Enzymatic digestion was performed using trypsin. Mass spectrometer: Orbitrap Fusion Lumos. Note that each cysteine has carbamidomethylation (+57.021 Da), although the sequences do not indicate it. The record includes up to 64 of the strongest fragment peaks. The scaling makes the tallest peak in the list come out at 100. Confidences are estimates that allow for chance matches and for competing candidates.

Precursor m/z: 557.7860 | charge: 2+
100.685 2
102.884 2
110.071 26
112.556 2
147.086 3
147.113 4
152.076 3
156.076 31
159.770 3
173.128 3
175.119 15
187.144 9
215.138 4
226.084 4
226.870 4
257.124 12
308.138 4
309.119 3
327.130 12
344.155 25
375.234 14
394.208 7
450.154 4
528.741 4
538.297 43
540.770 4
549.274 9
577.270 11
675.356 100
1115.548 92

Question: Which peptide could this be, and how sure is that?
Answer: (pyro)-QNTIHYTVR (prob. 0.99)

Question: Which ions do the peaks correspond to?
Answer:
- 110.071: Imm-H
- 175.119: y1
- 187.144: internal TI-CO
- 215.138: internal TI
- 226.084: b2
- 309.119: b3-H2O
- 327.130: b3
- 375.234: y3
- 538.297: y4
- 549.274: prec-NH3++
- 577.270: b5
- 675.356: y5

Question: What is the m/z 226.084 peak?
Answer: m/z 226.084 = b2; the first 2 residues (QN), charge 1+.

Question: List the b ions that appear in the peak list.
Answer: b2, b3 and b5.

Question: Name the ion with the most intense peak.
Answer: m/z 675.356 corresponds to y5, i.e. the last 5 residues (HYTVR), charge 1+.

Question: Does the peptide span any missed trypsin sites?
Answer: No, none.